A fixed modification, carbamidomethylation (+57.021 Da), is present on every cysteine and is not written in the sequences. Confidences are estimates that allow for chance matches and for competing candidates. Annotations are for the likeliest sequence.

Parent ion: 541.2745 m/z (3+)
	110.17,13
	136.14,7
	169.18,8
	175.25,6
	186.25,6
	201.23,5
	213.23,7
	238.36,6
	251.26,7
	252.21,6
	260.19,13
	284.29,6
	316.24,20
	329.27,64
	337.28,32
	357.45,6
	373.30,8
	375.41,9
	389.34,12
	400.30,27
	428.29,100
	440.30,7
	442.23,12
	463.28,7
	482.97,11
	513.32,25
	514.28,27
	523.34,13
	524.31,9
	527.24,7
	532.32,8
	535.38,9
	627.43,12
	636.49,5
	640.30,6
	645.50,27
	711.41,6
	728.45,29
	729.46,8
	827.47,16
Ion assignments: 175.25 [y1] | 329.27 [y3] | 400.30 [y4] | 514.28 [y5] | 627.43 [y6] | 728.45 [y7] | 827.47 [y8] | 482.97 [y9++] | 645.50 [y12++] | 186.25 [b2] | 711.41 [y7-NH3] | 636.49 [y12-H2O++] | 169.18 [b2-NH3] | 527.24 [b5-H2O] | 640.30 [b6-H2O] | 389.34 [b7-H2O++] | 316.24 [b3-NH3 or y9-H2O+++] | 535.38 [prec-H2O+++] | 110.17 [immonium H] | 729.46 [y7 M+1]
Peptide matches:
  QGM(+15.99)PDLHVTLNAPGR, probability 99%
Modified residues: oxidation on M3 | Monoisotopic mass: 1620.8042 Da | Backbone bonds with an ion: 10 of 14 | Stretches of unproven order: Q1-G2, P4-L6, P13-G14

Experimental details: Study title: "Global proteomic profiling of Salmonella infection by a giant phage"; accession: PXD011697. Sample conditions: organism: Salmonella enterica serovar Typhimurium; material: cells; medium: M9CA medium with glucose. Proteins were subjected to digestion with trypsin. Tandem mass spectra were obtained on Orbitrap Fusion Lumos. The fragment scans are low resolution (about ±0.5 m/z).